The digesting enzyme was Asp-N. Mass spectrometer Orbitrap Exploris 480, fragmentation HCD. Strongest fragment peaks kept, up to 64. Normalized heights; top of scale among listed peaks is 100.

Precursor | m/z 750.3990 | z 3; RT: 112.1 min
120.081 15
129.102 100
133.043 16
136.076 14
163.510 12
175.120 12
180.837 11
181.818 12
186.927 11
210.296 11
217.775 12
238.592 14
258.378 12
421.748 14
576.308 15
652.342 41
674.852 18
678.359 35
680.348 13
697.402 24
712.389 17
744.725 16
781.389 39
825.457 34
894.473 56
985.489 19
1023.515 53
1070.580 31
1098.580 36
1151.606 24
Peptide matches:
1. DAQRIIQC[Carbamidomethyl]IKEIESAYGVR | near certain
Modified residues: carbamidomethylation on C8 | Calculated monoisotopic mass: 2248.1634 Da | Explained intensity: 63% | Backbone bonds with an ion: 9 of 18 | Observed mass: 2248.175 Da
Marked peaks:
175.120 → y1
652.342 → y6
781.389 → y7
894.473 → y8
1023.515 → y9
1151.606 → y10
576.308 → y10++
697.402 → b6
825.457 → b7
985.489 → b8
1098.580 → b9
678.359 → b11++
1070.580 → a9
744.725 → p-NH3+++
133.043 → imm C(cam)
136.076 → imm Y